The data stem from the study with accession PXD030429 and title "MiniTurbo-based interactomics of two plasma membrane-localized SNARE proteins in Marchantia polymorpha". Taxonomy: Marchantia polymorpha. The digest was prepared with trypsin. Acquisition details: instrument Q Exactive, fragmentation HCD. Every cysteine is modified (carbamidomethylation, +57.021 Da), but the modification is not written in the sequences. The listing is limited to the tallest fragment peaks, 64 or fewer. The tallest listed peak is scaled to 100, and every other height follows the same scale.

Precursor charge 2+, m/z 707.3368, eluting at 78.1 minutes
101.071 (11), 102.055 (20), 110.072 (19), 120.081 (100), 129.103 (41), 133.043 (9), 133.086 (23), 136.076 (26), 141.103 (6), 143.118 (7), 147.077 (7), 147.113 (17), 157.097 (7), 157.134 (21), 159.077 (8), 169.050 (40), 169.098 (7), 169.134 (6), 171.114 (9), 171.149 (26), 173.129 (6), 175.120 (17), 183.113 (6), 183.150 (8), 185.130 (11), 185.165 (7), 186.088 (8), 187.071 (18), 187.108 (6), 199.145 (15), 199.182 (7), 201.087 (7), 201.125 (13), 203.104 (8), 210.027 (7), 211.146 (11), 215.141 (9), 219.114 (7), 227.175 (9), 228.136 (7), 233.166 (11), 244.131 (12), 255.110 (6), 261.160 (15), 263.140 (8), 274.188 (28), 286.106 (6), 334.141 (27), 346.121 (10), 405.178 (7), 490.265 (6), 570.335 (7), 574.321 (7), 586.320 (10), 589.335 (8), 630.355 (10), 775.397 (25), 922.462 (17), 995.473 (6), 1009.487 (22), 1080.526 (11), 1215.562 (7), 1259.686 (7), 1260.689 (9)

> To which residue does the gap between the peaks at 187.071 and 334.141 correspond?
A gap of 147.070 fits phenylalanine (F), residue mass 147.068.

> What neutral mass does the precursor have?
Mass (neutral) 1412.659 Da, computed as (m/z − 1.00728) × 2.

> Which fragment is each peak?
175.12 y1+ | 274.19 y2+ | 490.27 y4+ | 589.34 y5+ | 775.40 y7+ | 922.46 y8+ | 1009.49 y9+ | 1080.53 y10+ | 187.07 b2+ | 334.14 b3+ | 405.18 b4+ | 159.08 a2+ | 102.06 imm E | 120.08 imm F

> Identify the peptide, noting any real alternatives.
DAFASFGEVTDVR
Probability: 0.99
Other candidates: nothing close